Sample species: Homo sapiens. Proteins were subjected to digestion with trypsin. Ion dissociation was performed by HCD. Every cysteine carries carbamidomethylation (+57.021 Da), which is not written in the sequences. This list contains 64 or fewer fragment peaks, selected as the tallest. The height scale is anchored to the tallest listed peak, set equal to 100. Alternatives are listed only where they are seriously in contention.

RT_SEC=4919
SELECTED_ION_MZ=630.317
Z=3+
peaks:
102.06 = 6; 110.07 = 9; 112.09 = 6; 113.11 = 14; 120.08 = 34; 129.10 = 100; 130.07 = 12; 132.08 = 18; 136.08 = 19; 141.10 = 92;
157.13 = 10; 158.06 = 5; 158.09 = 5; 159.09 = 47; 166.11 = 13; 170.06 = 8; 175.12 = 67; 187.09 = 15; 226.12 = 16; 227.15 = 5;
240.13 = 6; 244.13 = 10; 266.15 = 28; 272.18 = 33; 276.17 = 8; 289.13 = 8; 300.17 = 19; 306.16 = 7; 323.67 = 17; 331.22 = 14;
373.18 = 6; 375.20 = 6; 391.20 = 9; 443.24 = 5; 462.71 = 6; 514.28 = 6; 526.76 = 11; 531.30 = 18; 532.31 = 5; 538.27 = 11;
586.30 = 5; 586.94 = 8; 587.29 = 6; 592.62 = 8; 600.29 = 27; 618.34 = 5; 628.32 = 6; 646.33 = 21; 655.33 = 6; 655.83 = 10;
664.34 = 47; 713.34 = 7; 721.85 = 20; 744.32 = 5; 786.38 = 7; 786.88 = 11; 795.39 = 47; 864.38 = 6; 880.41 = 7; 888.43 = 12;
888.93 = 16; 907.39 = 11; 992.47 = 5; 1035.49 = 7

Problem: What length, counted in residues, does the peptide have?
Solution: A total of 14 residues.

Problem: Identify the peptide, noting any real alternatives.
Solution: IWFDKFKYDDAERR
P(correct): 0.99

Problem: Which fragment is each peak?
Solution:
m/z 175.12: y(1)
m/z 664.34: y(10)++
m/z 795.39: y(12)++
m/z 159.09: imm(W)
m/z 120.08: imm(F)
m/z 272.18: a(2)
m/z 266.15: y(4)++
m/z 600.29: y(9)++
m/z 646.33: y(5)
m/z 721.85: y(11)++
m/z 300.17: b(2)
m/z 136.08: imm(Y)
m/z 531.30: y(4)
m/z 323.67: y(5)++
m/z 888.93: y(13)++ iso1
m/z 331.22: y(2)
m/z 166.11: y(2)++
m/z 888.43: y(13)++
m/z 786.88: y(12)-NH3++
m/z 538.27: FDKF internal
m/z 526.76: y(8)++
m/z 907.39: y(7)-NH3
m/z 655.83: y(10)-NH3++
m/z 244.13: DK internal
m/z 391.20: FDK internal
m/z 276.17: KF internal
m/z 592.62: y(13)+++
m/z 713.34: y(11)-NH3++
m/z 786.38: y(12)-H2O++
m/z 1035.49: y(8)-NH3
m/z 628.32: y(5)-H2O
m/z 102.06: imm(E)
m/z 514.28: y(4)-NH3
m/z 112.09: imm(R-NH3)
m/z 655.33: y(10)-H2O++
m/z 462.71: y(7)++
m/z 158.09: y(1)-NH3
m/z 744.32: y(6)-NH3
m/z 443.24: y(3)-NH3